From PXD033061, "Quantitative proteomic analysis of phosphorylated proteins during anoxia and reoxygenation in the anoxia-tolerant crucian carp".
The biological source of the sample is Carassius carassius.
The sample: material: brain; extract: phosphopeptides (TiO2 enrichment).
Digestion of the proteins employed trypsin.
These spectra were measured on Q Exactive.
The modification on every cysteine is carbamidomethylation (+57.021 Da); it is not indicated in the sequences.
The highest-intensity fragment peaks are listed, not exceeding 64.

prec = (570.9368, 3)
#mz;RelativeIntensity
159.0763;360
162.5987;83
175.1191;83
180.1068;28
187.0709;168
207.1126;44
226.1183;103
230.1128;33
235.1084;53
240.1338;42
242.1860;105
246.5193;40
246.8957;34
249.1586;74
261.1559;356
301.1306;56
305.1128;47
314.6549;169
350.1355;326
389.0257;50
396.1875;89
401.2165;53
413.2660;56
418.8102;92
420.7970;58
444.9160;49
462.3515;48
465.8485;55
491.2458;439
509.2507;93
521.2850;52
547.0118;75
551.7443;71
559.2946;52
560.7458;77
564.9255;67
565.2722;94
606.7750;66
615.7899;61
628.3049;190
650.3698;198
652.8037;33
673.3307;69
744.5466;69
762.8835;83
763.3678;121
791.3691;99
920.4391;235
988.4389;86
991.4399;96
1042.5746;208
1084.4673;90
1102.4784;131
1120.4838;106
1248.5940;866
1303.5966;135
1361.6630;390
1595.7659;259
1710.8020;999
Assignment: DAYLKEAEYHTENK (high, 99%)
PTMs: none | Monoisotopic mass: 1709.7897 Da | Precursor error: -0.6 ppm | Explained intensity: 74% | Cleavages seen: 10 of 13 | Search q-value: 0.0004 | Measured neutral mass: 1709.789 Da | Residues the ladder does not order: A7-E8, T11-E12, N13-K14
Fragment matches:
  261.1559 y2
  491.2458 y4
  628.3049 y5
  314.6549 y5(2+)
  791.3691 y6
  396.1875 y6(2+)
  991.4399 y8
  1120.4838 y9
  560.7458 y9(2+)
  1248.5940 y10
  1361.6630 y11
  762.8835 y12(2+)
  1595.7659 y13
  187.0709 b2
  350.1355 b3
  920.4391 b8
  1102.4784 y9-18
  551.7443 y9-18(2+)
  615.7899 y10-18(2+)
  1303.5966 b11-18
  652.8037 b11-17(2+)
  159.0763 a2
  564.9255 prec-18(3+)
  565.2722 prec-17(3+)
  1710.8020 prec
  207.1126 int AY-28
  235.1084 int AY
  242.1860 int LK
  301.1306 int YH